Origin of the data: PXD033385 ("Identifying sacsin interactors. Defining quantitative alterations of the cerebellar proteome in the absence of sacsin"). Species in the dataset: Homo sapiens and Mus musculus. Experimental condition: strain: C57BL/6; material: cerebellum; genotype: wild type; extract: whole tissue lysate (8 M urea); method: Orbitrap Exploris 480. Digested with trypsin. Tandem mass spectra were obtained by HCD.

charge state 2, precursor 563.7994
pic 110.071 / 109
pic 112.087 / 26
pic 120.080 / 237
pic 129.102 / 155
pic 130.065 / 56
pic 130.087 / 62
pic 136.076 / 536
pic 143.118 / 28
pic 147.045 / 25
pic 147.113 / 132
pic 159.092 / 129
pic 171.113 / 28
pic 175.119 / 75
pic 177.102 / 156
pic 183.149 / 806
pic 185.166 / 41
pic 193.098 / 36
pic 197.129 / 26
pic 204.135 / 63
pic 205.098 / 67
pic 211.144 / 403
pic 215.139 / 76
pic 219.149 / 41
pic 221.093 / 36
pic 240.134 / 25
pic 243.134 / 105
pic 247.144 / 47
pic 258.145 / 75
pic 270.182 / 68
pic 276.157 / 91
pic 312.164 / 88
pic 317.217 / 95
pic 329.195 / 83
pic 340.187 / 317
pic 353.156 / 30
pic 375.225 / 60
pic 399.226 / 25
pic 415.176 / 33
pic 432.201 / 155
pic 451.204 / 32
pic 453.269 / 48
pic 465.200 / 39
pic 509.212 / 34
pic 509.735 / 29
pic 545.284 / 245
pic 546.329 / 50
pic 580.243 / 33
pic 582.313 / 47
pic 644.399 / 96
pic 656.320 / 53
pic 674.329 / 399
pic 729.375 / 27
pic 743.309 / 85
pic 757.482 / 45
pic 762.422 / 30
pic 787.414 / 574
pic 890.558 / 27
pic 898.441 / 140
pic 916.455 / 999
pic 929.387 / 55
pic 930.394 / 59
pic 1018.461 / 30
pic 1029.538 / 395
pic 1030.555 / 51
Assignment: PLELELCPGR (0.99)
Mods: none
Molecular formula: C49H83N13O15S
Bond coverage: 8 of 9
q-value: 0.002
Order not shown by the fragments: P8-G9
Peak assignments: {"immonium R-NH3": 112.087, "y1": 175.119, "a2": 183.149, "b2": 211.144, "int(LE-CO)": 215.139, "int(LE)": 243.134, "y3-NH3": 312.164, "y3": 329.195, "b3": 340.187, "y4-NH3": 415.176, "y4": 432.201, "b4": 453.269, "y5": 545.284, "b5": 582.313, "y6-H2O": 656.320, "y6": 674.329, "y7": 787.414, "y8-H2O": 898.441, "y8": 916.455, "y9": 1029.538}